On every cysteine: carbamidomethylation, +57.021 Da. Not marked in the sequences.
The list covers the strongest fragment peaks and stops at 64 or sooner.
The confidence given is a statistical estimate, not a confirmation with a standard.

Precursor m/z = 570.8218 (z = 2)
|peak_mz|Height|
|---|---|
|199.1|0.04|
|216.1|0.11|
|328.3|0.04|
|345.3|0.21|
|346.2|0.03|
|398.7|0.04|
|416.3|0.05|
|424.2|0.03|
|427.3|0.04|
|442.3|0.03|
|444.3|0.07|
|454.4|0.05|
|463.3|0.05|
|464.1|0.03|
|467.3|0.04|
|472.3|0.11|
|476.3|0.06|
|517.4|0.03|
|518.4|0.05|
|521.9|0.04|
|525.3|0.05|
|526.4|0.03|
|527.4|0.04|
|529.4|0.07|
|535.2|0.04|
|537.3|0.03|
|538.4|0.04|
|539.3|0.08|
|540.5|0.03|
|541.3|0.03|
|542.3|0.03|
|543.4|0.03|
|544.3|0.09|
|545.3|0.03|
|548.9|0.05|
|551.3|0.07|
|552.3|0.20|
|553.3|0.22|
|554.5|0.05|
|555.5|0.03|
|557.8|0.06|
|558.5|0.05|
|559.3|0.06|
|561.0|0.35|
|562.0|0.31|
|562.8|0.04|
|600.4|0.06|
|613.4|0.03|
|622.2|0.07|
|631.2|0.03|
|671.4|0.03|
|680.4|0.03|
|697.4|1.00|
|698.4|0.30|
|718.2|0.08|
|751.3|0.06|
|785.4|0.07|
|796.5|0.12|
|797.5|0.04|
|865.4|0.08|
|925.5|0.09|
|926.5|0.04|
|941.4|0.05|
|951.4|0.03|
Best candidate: SQEVPKPISR
Match confidence: 0.99
Modifications: none
Calculated mass: 1139.6299 Da
Explained intensity: 43%
Backbone bonds with an ion: 5 of 9
Protein match: LIM domain and actin-binding protein 1 (CGI_10012729, K1QT91)
Location: 1176-1185
Species: Magallana gigas
Precursor neutral mass: 1139.629 Da
Ion assignments: 199.1 (b2-NH3) | 216.1 (b2) | 345.3 (b3) | 416.3 (a4) | 427.3 (b4-NH3) | 444.3 (b4) | 472.3 (y4) | 541.3 (b5) | 600.4 (y5) | 680.4 (y6-NH3) | 697.4 (y6) | 698.4 (y6 13C) | 796.5 (y7) | 797.5 (y7 13C) | 925.5 (y8) | 926.5 (y8 13C)

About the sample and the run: The sample was obtained from Magallana gigas. The sample: material: gill mitochondria; extract: phosphoprotein-enriched mitochondrial proteins. Cleavage enzyme: trypsin. Fragment tolerance: 0.5 m/z.